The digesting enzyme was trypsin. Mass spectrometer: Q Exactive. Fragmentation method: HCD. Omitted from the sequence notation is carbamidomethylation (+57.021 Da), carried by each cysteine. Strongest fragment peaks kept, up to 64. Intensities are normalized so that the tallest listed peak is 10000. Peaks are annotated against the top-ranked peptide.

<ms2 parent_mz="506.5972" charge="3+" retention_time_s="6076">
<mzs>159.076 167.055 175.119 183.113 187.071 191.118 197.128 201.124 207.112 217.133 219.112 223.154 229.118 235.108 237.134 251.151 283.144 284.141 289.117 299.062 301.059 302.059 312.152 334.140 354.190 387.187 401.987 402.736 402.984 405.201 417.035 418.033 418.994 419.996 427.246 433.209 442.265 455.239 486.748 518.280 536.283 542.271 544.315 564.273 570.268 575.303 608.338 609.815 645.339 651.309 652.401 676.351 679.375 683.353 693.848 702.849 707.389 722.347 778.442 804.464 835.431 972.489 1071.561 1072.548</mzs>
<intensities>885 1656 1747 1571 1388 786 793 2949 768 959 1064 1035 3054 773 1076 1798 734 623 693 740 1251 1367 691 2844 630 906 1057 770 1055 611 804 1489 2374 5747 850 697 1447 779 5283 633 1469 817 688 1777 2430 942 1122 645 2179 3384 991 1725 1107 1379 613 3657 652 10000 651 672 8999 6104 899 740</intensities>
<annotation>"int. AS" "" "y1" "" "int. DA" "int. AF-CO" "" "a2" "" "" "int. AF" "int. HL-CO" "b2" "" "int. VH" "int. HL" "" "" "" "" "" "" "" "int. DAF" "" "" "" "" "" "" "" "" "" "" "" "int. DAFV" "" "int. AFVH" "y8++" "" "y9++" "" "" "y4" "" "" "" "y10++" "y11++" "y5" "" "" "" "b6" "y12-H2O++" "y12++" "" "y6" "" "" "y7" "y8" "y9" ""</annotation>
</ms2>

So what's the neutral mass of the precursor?
Subtract 1.00728 from the m/z and multiply the result by 3: 1516.770 Da.

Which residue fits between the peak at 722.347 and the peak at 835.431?
The separation is 113.084, consistent with leucine or isoleucine (L/I) at residue mass 113.084.

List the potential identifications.
IDAFVHLASPYER
P(correct): 0.99

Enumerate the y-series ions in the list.
y1, y4, y5, y6, y7, y8, y9, y10, y11 and y12.

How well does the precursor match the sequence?
The m/z should be 506.5964 in theory, so the error is +1.5 ppm.

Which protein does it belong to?
Dehydrogenase (udh, O67126), residues 87 to 99.

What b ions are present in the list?
b2 and b6.